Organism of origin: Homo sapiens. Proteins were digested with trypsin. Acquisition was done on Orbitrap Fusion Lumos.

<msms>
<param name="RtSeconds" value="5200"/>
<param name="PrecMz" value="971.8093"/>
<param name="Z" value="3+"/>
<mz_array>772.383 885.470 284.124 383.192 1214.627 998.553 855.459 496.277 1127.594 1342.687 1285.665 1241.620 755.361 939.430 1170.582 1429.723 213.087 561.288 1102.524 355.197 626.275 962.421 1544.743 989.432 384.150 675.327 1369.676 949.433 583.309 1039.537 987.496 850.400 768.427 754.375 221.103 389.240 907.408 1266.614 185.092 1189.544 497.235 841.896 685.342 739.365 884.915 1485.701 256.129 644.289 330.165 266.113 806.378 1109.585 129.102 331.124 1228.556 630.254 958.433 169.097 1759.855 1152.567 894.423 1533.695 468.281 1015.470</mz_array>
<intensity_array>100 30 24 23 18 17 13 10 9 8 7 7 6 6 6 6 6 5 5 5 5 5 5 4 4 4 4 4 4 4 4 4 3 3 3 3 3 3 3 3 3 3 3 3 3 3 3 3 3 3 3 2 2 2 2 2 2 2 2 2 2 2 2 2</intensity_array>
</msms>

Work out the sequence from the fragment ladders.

With a charge of 3+, the precursor at m/z 971.8093 amounts to 2912.406 Da as a neutral molecule.

y-ion ladder, read starting at the C-terminus, from H2O plus a proton (19.018):
y(n) 389.240: +370.222 = an unassigned stretch
y(n) 561.288: +172.048 = possibly D + G (order not shown)
y(n) 675.327: +114.039 = N
y(n) 772.383: +97.056 = P
y(n) 885.470: +113.087 = L/I
y(n) 998.553: +113.083 = L/I
y(n) 1127.594: +129.041 = E
y(n) 1214.627: +87.033 = S
y(n) 1285.665: +71.038 = A
y(n) 1342.687: +57.022 = G
y(n) 1429.723: +87.036 = S
y(n) 1544.743: +115.020 = D
Interval from the last y ion to the full peptide (MH+): 1368.67 = an unassigned stretch

The b series goes from the N-terminus, and its starting value is a proton (1.007):
b2 213.087: +212.080 = possibly D + P (order not shown)
b3 284.124: +71.037 = A
b4 383.192: +99.068 = V
b5 496.277: +113.085 = L/I
b6 583.309: +87.032 = S
b7 768.427: +185.118 = K(+57.02)
b8 855.459: +87.032 = S
b10 1039.537: +184.078 = possibly P + S (order not shown)
b11 1170.582: +131.045 = M
b12 1241.620: +71.038 = A
b13 1369.676: +128.056 = Q

Result: [212.080 Da]AVLSK(+57.02)S[184.078 Da]MAQDSGASELLPN[172.048 Da][370.222 Da], incomplete where a mass is shown. Leu and Ile weigh the same, so both are written L.

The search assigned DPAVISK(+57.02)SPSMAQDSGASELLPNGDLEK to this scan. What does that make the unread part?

212.080 = DP (calculated 212.080)
184.078 = PS (calculated 184.085)
172.048 = GD (calculated 172.048)
370.222 = LEK (calculated 370.222)
The whole peptide comes to 2912.407 Da, against 2912.406 measured.

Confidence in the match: 90%
Interpreted peaks: 389.240 -> y3 | 561.288 -> y5 | 675.327 -> y6 | 772.383 -> y7 | 885.470 -> y8 | 998.553 -> y9 | 1127.594 -> y10 | 1214.627 -> y11 | 1285.665 -> y12 | 1342.687 -> y13 | 1429.723 -> y14 | 1544.743 -> y15 | 213.087 -> b2 | 284.124 -> b3 | 383.192 -> b4 | 496.277 -> b5 | 583.309 -> b6 | 768.427 -> b7 | 855.459 -> b8 | 1039.537 -> b10 | 1170.582 -> b11 | 1241.620 -> b12 | 1369.676 -> b13 | 685.342 -> b13++ | 850.400 -> b17++ | 958.433 -> b19++ | 129.102 -> y1-H2O | 754.375 -> y7-H2O | 755.361 -> y7-NH3 | 1109.585 -> y10-H2O | 266.113 -> b3-H2O | 1152.567 -> b11-H2O | 841.896 -> b17-NH3++ | 884.915 -> b18-H2O++ | 949.433 -> b19-H2O++ | 185.092 -> a2 | 256.129 -> a3 | 355.197 -> a4 | 468.281 -> a5 | 169.097 -> int(PA) | 330.165 -> int(SEL) | 331.124 -> int(QDS) | 384.150 -> int(PNGD) | 497.235 -> int(PNGDL) | 626.275 -> int(PNGDLE) | 630.254 -> int(PSMAQD)